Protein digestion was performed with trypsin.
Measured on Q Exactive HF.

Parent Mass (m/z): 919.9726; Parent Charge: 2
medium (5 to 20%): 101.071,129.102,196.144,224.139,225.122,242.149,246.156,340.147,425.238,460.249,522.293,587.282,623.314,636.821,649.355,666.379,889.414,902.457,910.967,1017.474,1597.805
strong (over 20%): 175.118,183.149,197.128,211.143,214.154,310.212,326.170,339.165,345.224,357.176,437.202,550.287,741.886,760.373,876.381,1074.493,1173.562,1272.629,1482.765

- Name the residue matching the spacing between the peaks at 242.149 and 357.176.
  Spacing 115.027 -> aspartate (D), residue mass 115.027.

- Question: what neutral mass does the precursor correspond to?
  Neutral mass: 1837.931 Da; formula: (m/z − 1.00728) × 2.

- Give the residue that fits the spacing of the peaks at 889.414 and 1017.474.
  It works out to 128.060, which fits glutamine (Q) (residue mass 128.059).

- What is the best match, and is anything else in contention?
  #1 QLDPLVVGQEHYDVAR (confidence 99%)

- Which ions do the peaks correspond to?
  - y1, 175.118
- y2, 246.156
- y3, 345.224
- y4, 460.249
- y5, 623.314
- y6, 760.373
- y7, 889.414
- y8, 1017.474
- y9, 1074.493
- y10, 1173.562
- y10++, 587.282
- y11, 1272.629
- y11++, 636.821
- y13, 1482.765
- y13++, 741.886
- y14, 1597.805
- b2, 242.149
- b3, 357.176
- b6, 666.379
- b2-H2O, 224.139
- b2-NH3, 225.122
- b3-H2O, 339.165
- b3-NH3, 340.147
- b4-NH3, 437.202
- b5-NH3, 550.287
- b6-NH3, 649.355
- a1, 101.071
- a2, 214.154
- parent-H2O++, 910.967
- internal PL-CO, 183.149
- internal PL, 211.143
- internal PLV, 310.212
- internal LDP, 326.170
- internal DPLV, 425.238